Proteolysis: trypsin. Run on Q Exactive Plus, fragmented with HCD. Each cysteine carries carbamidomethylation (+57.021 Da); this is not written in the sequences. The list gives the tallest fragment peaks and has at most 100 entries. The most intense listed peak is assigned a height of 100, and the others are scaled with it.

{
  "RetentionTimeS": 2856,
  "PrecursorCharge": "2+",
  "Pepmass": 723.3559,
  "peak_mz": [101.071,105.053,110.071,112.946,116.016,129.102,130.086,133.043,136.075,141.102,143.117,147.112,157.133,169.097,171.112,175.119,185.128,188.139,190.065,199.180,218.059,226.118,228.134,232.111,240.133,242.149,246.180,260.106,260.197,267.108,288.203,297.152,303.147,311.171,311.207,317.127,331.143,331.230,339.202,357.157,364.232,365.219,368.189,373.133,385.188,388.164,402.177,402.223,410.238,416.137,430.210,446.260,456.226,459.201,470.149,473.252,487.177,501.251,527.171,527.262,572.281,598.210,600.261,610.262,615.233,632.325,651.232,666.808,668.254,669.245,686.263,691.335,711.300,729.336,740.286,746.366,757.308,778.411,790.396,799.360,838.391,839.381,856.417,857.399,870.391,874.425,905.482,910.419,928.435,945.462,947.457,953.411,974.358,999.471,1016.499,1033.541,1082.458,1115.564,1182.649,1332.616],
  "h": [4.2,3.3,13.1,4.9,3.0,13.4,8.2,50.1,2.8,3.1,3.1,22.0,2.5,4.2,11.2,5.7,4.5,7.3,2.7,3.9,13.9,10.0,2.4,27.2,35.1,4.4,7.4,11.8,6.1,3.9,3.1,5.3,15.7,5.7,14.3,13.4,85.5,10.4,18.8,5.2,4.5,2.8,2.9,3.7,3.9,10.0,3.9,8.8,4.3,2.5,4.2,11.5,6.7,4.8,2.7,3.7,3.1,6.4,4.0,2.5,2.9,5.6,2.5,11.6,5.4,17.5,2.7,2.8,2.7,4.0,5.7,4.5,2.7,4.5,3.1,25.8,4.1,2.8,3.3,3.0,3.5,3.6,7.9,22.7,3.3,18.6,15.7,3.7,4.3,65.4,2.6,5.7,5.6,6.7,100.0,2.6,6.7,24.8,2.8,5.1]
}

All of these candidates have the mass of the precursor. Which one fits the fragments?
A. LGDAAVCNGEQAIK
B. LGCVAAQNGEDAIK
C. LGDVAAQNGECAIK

B

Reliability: 99%
Ion assignments:
101.071 → imm. Q
129.102 → y1-H2O
130.086 → y1-NH3
133.043 → imm. C(cam)
143.117 → a2
147.112 → y1
157.133 → int(AI-CO)
171.112 → b2
185.128 → int(AI)
190.065 → int(GC-CO)
218.059 → int(GC)
232.111 → int(CV-CO)
242.149 → int(VAA)
260.106 → int(CV)
260.197 → y2
303.147 → a3
317.127 → int(GCV)
331.143 → b3
331.230 → y3
373.133 → int(GEDA)
388.164 → int(GCVA)
402.177 → int(CVAA)
416.137 → int(NGED)
430.210 → b4
446.260 → y4
473.252 → a5
501.251 → b5
572.281 → b6
632.325 → y6
666.808 → y13++
729.336 → y7-NH3
746.366 → y7
856.417 → y8-H2O
857.399 → y8-NH3
874.425 → y8
928.435 → y9-NH3
945.462 → y9
999.471 → y10-NH3
1016.499 → y10
1115.564 → y11
1332.616 → y13